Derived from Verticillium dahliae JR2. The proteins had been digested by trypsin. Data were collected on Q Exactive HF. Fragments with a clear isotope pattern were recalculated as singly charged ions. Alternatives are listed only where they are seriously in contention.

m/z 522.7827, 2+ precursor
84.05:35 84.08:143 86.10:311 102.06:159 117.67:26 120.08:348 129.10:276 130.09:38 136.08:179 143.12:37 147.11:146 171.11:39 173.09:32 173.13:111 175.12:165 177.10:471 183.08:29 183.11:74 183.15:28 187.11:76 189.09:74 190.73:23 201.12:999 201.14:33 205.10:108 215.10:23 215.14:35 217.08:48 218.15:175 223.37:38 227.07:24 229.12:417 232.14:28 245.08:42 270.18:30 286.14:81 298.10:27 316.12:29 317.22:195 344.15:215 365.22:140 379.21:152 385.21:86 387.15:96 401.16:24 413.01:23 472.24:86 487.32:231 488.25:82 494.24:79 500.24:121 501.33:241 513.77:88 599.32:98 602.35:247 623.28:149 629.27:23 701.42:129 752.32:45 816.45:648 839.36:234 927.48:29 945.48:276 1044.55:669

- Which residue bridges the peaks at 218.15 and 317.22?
  Gap of 99.07 observed, consistent with residue mass 99.07 for valine (V).

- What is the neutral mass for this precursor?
  (m/z − 1.00728) × 2 = 1043.551 Da.

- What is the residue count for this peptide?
  10 residues long.

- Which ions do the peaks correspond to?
  147.11 -> y(1), 218.15 -> y(2), 317.22 -> y(3), 487.32 -> y(5), 602.35 -> y(6), 701.42 -> y(7), 816.45 -> y(8), 945.48 -> y(9), 229.12 -> b(2), 344.15 -> b(3), 129.10 -> y(1)-18, 130.09 -> y(1)-17, 927.48 -> y(9)-18, 201.12 -> a(2), 513.77 -> precursor-18(2+), 143.12 -> int(GL-28), 171.11 -> int(GL), 187.11 -> int(DV-28), 215.10 -> int(DV), 217.08 -> int(ED-28), 227.07 -> int(ED-18), 245.08 -> int(ED), 270.18 -> int(GLV), 286.14 -> int(DGL), 385.21 -> int(VDGL), 387.15 -> int(DVDG), 84.05 -> imm(E-18), 84.08 -> imm(K-17), 86.10 -> imm(L/I), 102.06 -> imm(E)

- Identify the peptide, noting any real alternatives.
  {"VEDVDGLVAK": "confident, 99%"}

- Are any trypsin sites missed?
  Missed cleavages: none.

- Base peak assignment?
  Identity of m/z 201.12: a(2) - the first 2 residues (VE), charge 1+, minus CO.